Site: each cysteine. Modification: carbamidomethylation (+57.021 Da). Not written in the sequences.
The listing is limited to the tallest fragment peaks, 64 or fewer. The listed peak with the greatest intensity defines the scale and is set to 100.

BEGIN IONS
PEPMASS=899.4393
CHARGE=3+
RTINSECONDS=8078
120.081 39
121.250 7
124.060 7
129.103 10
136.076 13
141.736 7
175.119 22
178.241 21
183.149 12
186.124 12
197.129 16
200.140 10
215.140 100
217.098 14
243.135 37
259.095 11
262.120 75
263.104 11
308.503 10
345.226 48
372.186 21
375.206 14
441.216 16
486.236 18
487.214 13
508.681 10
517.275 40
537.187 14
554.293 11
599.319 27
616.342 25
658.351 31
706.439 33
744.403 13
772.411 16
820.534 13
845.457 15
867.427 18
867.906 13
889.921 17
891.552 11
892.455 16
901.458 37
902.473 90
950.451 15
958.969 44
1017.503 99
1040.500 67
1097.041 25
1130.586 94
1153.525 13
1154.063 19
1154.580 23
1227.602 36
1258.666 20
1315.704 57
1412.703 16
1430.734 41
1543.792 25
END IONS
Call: EIFNLYDEELDGKIDGTQVGDVAR
P(correct): 99%
Could also be: none
Elemental formula: C117H182N30O43
Intensity explained: 75%
Bond coverage: 18 of 23
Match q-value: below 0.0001
Source protein: Myosin, essential light chain (mlc-3, P53014)
Position in protein: 11-34
Residues the ladder does not order: E1-I2, G12-K13, G20-D21, V22-A23
Matched peaks: a2 (215.140), y10 (1017.503), y11 (1130.586), y9 (902.473), int. FN (262.120), y19²⁺ (1040.500), y13 (1315.704), y3 (345.226), y18²⁺ (958.969), y14 (1430.734), y5 (517.275), F immonium (120.081), y17²⁺ (901.458), b2 (243.135), y22²⁺ (1227.602), y13²⁺ (658.351), b5-H2O (599.319), y20²⁺ (1097.041), y6 (616.342), y1 (175.119), y21²⁺ (1154.063), b4-H2O (486.236), y15²⁺ (772.411), y17-H2O²⁺ (892.455), y8 (845.457), y18-NH3²⁺ (950.451), int. IFN (375.206), int. YDEE (537.187), y7 (744.403), Y immonium (136.076), int. GK (186.124), int. EE (259.095)

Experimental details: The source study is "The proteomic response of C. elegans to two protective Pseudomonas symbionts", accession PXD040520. Sample origin: Caenorhabditis elegans. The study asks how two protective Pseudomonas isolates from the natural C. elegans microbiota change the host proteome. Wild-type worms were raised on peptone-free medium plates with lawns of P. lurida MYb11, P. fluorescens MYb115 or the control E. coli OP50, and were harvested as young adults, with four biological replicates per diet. The sample: material: whole body; genotype: wild type; treatment: Pseudomonas lurida MYb11; time: 12 h post L4 (young adult); medium: peptone-free medium plates. Proteins were digested with trypsin. Mass spectrometer Orbitrap Fusion Lumos, fragmentation HCD.